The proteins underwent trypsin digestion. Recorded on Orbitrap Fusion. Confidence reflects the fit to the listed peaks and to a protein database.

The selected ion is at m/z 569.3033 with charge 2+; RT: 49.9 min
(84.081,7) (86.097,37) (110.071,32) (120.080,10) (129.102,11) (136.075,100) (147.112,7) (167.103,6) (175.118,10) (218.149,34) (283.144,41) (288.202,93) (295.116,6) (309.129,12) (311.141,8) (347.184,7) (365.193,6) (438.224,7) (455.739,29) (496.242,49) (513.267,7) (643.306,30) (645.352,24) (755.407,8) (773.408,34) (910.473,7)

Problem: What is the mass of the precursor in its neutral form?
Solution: The neutral mass is 1136.592 Da, from (m/z − 1.00728) × 2.

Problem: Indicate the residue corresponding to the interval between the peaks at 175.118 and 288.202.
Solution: Gap of 113.084 observed, consistent with residue mass 113.084 for leucine or isoleucine (L/I).

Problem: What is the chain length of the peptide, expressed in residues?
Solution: 9 residues in total.

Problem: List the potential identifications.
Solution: LNHQLEDLR (high, 99%)

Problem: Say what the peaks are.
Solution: y1 (175.118), y2 (288.202), y5 (645.352), y6 (773.408), y7 (910.473), y7²⁺ (455.739), b3 (365.193), y6-H2O (755.407), b3-H2O (347.184), immonium L/I (86.097), immonium H (110.071)

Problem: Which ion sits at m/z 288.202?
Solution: Identity of m/z 288.202: y2 - the last 2 residues (LR), charge 1+.

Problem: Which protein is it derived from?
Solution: Microtubule-associated protein EB1 (CHLRE_17g741200v5, Q84TR5), residues 196 to 204.

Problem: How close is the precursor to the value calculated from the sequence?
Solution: Referenced to the computed m/z of 569.3042, the error is -1.6 ppm.

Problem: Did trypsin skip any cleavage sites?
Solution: Missed sites: 0.